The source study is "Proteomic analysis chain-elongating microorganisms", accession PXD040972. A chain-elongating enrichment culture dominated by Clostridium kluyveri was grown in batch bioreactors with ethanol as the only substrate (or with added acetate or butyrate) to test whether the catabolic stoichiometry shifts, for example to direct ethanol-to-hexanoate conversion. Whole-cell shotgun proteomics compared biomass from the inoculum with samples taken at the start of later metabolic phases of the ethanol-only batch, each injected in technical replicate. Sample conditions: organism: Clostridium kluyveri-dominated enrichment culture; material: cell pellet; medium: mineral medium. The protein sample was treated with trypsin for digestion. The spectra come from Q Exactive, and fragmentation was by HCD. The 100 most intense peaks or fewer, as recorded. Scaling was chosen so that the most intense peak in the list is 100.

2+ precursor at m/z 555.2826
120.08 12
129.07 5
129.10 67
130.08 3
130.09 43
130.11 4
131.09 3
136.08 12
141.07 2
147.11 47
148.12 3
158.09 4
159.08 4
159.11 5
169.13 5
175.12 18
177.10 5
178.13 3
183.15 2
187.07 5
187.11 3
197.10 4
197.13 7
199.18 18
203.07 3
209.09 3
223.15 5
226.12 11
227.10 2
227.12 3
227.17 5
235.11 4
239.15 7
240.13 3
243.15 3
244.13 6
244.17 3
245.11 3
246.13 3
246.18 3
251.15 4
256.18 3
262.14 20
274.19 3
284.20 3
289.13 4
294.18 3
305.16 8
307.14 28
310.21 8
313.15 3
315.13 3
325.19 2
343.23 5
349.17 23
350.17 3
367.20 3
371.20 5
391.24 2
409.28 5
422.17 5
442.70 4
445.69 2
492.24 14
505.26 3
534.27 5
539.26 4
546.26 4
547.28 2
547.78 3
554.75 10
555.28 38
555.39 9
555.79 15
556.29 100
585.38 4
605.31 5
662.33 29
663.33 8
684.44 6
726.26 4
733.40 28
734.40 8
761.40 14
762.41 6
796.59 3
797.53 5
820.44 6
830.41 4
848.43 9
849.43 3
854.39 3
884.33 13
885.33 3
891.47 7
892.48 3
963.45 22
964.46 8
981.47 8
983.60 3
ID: VRDFSGVSDK
Confidence: 99%
Mods: none | Elemental formula: C47H76N14O17 | Calculated mass: 1108.5513 Da | Precursor error: -0.6 ppm | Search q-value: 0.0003 | Observed mass: 1108.551 Da
What each peak is:
- y1-H2O, 129.10
- y1, 147.11
- y1-NH3, 130.09
- p²⁺, 555.28
- b6, 662.33
- a7, 733.40
- y3, 349.17
- b9, 963.45
- y2, 262.14
- p²⁺+i, 555.79
- b7, 761.40
- imm. F, 120.08
- b8, 848.43
- b9+i, 964.46
- a7+i, 734.40
- b6+i, 663.33
- b2-NH3, 239.15
- y2-H2O, 244.13
- b7+i, 762.41
- b3, 371.20
- b5, 605.31
- b8-H2O, 830.41
- y1-H2O+i, 130.11
- b2, 256.18
- y3+i, 350.17
- y8, 854.39
- b8+i, 849.43
- y2-NH3, 245.11
- y5, 505.26
- y1-NH3+i, 131.09
- y1+i, 148.12